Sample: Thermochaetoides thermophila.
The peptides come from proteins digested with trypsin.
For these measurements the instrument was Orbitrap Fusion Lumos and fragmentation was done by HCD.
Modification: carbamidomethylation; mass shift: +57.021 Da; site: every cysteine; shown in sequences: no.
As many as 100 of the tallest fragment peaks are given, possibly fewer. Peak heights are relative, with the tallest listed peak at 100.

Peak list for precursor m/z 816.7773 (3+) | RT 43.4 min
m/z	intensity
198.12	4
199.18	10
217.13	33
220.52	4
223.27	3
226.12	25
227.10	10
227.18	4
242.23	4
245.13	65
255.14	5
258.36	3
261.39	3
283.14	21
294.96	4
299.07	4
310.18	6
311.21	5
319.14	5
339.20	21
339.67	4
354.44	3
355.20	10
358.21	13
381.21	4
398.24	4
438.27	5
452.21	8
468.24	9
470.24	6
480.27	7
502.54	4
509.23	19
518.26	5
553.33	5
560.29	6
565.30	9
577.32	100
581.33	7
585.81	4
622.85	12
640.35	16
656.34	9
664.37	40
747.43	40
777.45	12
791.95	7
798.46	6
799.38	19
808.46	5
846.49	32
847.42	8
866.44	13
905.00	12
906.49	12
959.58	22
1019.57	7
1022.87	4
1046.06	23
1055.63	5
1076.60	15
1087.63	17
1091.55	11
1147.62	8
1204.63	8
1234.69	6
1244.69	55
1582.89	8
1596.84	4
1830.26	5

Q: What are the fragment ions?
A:
| m/z | ion |
|---|---|
| 310.18 | y2 |
| 438.27 | y3 |
| 664.37 | y5 |
| 777.45 | y6 |
| 906.49 | y7 |
| 1019.57 | y8 |
| 1076.60 | y9 |
| 1147.62 | y10 |
| 1244.69 | y11 |
| 622.85 | y11++ |
| 1582.89 | y14 |
| 791.95 | y14++ |
| 905.00 | y16++ |
| 1046.06 | y19++ |
| 245.13 | b2 |
| 358.21 | b3 |
| 640.35 | b6 |
| 866.44 | b8 |
| 1091.55 | b10 |
| 1204.63 | b11 |
| 217.13 | a2 |
| 198.12 | QP-CO internal |
| 226.12 | QP internal |
| 227.10 | PE internal |
| 283.14 | PGQ internal |
| 339.20 | PQL internal |
| 355.20 | PEK internal |
| 452.21 | QPEP internal |
| 468.24 | EPQL internal |
| 509.23 | PGQPE internal |
| 518.26 | PEKY internal |
| 565.30 | PEPQL internal |
| 581.33 | PAGIEI internal |

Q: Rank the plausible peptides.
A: {"PFIPGQPEPQLPAGIEIPEKYK": 0.99}

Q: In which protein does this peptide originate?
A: NADH-ubiquinone oxidoreductase (CTHT_0010950, G0S0R3, Chaetomium thermophilum), residues 162 to 183.